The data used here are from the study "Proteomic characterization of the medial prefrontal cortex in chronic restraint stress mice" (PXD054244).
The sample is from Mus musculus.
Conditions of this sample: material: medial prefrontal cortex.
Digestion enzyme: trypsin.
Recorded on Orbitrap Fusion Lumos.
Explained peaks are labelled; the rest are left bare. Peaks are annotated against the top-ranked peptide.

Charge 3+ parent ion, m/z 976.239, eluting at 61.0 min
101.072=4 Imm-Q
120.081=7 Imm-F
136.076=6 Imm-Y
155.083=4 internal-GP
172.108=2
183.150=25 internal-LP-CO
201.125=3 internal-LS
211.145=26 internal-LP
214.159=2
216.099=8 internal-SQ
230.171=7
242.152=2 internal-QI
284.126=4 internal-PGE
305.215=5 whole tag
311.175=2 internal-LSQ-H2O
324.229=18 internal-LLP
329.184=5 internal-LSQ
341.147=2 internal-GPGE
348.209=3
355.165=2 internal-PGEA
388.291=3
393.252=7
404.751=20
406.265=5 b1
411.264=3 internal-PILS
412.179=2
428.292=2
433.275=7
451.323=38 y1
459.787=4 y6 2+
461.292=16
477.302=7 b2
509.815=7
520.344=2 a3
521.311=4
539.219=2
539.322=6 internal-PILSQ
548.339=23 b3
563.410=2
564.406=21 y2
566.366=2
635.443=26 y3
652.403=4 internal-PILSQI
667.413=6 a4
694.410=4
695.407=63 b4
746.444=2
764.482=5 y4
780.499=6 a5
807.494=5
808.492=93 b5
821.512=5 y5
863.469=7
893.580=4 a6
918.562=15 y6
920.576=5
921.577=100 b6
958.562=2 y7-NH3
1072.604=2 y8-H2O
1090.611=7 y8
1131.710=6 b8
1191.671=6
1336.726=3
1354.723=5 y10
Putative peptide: [+304.2071]-TAAFLLPILSQIYTDGPGEALK[+304.2071]
Match confidence: almost certain
Other possibilities: none
Theoretical neutral mass: 2925.6712 Da
Intensity explained: 83%
Backbone bonds with an ion: 15 of 21
From protein: ATP-dependent RNA helicase DDX3Y (Ddx3y, Q62095)
Organism: Mus musculus
Order not shown by the fragments: P7-I8, L9-I12, Y13-T14, D15-G16